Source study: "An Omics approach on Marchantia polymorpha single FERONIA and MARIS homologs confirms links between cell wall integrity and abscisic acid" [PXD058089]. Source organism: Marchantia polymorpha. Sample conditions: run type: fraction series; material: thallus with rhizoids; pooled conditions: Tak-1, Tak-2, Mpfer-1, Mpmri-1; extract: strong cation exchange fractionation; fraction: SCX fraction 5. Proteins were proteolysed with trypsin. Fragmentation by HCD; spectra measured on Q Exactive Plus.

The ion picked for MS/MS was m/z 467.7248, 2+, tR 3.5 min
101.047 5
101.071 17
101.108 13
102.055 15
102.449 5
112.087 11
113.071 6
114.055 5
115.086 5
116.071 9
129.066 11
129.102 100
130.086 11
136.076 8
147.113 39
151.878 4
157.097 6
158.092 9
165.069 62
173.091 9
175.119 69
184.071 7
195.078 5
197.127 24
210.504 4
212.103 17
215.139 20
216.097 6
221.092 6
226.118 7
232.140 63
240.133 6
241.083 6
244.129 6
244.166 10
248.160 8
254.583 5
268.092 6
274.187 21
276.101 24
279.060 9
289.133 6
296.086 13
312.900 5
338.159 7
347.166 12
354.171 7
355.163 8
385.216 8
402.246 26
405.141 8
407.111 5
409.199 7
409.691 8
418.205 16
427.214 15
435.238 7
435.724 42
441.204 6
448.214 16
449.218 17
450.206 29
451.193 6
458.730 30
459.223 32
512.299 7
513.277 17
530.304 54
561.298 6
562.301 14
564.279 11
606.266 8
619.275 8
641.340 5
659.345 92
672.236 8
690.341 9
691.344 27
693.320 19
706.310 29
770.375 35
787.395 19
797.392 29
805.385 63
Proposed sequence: M[Oxidation]QEQQVR (99%)
Elemental formula: C36H63N13O14S; Monoisotopic mass: 933.4338 Da; Mass error: +1.3 ppm; Matched intensity: 32%; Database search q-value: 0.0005; Order not shown by the fragments: M1-Q2
Marked peaks: Q immonium (101.071); E immonium (102.055); R-NH3 immonium (112.087); y1-NH3+ (158.092); y1+ (175.119); b2-CH4SO+ (212.103); y2+ (274.187); b2+ (276.101); y3-NH3+ (385.216); y3+ (402.246); b3+ (405.141); prec-CH4SO++ (435.724); y4-NH3+ (513.277); y4+ (530.304); y5-H2O+ (641.340); y5+ (659.345); y6-NH3+ (770.375)